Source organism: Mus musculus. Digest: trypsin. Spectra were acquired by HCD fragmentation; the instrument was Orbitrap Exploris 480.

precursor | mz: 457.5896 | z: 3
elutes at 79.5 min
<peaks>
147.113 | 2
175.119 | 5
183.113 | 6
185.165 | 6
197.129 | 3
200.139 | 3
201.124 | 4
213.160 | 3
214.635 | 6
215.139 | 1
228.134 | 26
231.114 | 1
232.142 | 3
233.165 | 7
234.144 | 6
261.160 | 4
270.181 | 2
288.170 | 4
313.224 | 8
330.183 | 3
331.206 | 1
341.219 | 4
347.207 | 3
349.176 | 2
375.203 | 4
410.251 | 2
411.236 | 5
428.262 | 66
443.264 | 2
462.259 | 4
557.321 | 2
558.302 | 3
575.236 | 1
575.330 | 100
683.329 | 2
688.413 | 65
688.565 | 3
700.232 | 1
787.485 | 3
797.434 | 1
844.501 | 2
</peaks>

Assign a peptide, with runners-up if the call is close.
  DIKPDNLLLDSK [0.98]

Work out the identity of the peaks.
- 147.113: y(1)+
- 201.124: a(2)+
- 234.144: y(2)+
- 288.170: y(5)++
- 349.176: y(3)+
- 462.259: y(4)+
- 557.321: y(5)-H2O+
- 558.302: y(5)-NH3+
- 575.330: y(5)+
- 683.329: b(6)+
- 688.413: y(6)+
Further peaks fit a co-eluting peptide: AGVIFPVGR, charge 2, m/z 458.27; its peaks: y(1)+ 175.119, b(3)+ 228.134, y(3)+ 331.206, b(4)+ 341.219, y(4)+ 428.262, y(8)+ 844.501